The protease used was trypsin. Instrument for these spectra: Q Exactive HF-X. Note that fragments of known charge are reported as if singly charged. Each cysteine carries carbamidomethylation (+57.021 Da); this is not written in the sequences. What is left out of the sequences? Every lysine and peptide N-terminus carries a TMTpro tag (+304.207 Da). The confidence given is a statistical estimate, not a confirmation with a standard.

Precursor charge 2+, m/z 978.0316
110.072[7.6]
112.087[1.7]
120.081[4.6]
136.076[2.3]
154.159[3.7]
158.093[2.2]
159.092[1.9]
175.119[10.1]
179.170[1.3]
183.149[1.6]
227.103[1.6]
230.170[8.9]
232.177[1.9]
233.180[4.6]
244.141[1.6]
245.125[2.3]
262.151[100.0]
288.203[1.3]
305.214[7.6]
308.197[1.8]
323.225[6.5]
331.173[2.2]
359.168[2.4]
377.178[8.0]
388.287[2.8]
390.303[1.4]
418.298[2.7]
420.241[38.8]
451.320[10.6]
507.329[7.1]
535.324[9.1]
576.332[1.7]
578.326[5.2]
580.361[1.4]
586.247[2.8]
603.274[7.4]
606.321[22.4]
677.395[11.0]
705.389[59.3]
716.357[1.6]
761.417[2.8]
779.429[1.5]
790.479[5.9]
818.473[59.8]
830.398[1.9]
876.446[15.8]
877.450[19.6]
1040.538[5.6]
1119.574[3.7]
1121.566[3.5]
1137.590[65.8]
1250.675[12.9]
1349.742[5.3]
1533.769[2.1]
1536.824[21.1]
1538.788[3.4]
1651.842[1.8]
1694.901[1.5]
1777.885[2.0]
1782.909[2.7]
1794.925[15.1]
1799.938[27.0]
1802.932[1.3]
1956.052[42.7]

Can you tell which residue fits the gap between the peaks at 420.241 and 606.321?
Observed difference: 186.080. Matching residue: tryptophan (W). Residue mass: 186.079.

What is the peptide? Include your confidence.
* DWVIPPINLPEN[+0.9840]SR: very high

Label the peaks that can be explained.
y2 = 262.15, y10 = 1137.59, b4 = 818.47, b3 = 705.39, b1 = 420.24, b2 = 606.32, y11 = 1250.68, a3 = 677.40, y1 = 175.12, internal PPINL = 535.32, y3 = 377.18, cleaved tag = 305.21, y5 = 603.27, a4 = 790.48, y9 = 1040.54, y12 = 1349.74, a2 = 578.33, y10-H2O = 1119.57, y5-NH3 = 586.25, y3-H2O = 359.17, y2-NH3 = 245.13, y1-NH3 = 158.09, y7 = 830.40, Imm-W = 159.09, internal IPP = 308.20, Imm-R-NH3 = 112.09, y2-H2O = 244.14, internal PE = 227.10, y6 = 716.36

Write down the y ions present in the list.
y1, y2, y3, y5, y6, y7, y9, y10, y11 and y12.